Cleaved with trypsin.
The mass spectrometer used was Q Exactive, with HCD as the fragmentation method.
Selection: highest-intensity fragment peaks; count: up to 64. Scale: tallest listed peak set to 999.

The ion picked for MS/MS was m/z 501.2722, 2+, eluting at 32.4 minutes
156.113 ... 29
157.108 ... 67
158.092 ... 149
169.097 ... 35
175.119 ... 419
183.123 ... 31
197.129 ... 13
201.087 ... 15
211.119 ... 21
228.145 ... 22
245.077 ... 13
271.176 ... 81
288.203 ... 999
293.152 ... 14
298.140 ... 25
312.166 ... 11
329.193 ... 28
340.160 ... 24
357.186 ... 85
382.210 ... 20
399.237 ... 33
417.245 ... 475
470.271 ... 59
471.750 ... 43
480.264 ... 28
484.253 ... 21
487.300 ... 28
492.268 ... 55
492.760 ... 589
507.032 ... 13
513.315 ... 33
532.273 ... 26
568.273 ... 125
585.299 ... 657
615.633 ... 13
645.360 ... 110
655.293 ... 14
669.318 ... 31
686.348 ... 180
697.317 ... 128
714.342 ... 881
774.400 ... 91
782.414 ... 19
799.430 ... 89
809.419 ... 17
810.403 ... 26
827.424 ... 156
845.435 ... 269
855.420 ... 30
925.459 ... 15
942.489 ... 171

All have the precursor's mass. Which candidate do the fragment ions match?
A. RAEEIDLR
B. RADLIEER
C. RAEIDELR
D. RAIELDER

Option C. Matches among the b and y ions: 9 for A, 5 for B, 14 for C and 7 for D.

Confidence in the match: very high, 99%
Peak labels:
* 157.11 = y1-H2O
* 158.09 = y1-NH3
* 175.12 = y1
* 201.09 = int AE
* 211.12 = b2-NH3
* 228.15 = b2
* 245.08 = int DE
* 271.18 = y2-NH3
* 288.20 = y2
* 293.15 = b5++
* 329.19 = a3
* 340.16 = b3-NH3
* 357.19 = b3
* 399.24 = y3-H2O
* 417.25 = y3
* 470.27 = b4
* 492.27 = parent-H2O++
* 492.76 = parent-NH3++
* 532.27 = y4
* 568.27 = b5-NH3
* 585.30 = b5
* 645.36 = y5
* 686.35 = a6
* 697.32 = b6-NH3
* 714.34 = b6
* 774.40 = y6
* 799.43 = a7
* 809.42 = b7-H2O
* 810.40 = b7-NH3
* 827.42 = b7
* 845.44 = y7